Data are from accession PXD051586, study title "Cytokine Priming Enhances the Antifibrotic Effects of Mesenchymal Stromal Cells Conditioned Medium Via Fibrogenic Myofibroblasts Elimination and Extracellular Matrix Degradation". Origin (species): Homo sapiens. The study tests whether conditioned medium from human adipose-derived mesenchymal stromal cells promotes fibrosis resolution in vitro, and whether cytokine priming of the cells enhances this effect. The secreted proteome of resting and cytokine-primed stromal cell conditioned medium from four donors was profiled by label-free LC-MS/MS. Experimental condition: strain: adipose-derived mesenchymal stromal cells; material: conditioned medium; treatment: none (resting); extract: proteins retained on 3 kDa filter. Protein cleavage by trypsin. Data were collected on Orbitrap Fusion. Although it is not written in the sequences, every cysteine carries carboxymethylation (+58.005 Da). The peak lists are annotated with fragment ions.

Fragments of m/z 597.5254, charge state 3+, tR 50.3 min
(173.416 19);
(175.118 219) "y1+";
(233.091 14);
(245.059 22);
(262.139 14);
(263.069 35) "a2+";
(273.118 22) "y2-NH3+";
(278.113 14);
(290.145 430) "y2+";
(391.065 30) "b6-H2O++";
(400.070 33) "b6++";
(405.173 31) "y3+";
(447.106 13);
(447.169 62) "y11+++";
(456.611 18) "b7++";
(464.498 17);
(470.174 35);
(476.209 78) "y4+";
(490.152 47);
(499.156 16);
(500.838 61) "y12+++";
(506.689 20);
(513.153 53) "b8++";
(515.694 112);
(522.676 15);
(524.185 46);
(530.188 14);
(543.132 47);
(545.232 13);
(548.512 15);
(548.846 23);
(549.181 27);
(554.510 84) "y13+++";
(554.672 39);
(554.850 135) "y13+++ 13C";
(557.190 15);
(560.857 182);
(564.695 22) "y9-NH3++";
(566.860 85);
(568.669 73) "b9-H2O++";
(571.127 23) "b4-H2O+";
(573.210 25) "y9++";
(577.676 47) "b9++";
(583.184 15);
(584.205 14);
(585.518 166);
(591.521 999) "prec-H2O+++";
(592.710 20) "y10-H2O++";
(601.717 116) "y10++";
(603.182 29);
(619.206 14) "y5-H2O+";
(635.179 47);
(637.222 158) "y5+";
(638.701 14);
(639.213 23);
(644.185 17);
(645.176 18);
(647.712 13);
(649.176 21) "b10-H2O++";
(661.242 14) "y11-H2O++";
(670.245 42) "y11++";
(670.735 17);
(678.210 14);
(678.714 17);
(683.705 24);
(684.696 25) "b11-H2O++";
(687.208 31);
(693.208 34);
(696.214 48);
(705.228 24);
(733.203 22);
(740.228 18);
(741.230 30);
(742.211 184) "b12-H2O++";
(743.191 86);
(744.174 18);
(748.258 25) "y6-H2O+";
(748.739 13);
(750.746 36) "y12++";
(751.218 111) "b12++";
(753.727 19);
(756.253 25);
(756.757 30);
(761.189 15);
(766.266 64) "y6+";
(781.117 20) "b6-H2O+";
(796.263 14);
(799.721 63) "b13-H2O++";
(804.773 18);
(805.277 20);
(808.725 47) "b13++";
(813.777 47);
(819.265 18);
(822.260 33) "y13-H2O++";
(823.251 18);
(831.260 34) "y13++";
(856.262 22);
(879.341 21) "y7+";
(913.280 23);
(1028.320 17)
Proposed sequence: ECCHGDLLECADDR + a calcium ion in place of two protons (+37.947 Da) (site open)
Conf.: 90%
Observed mass: 1789.554 Da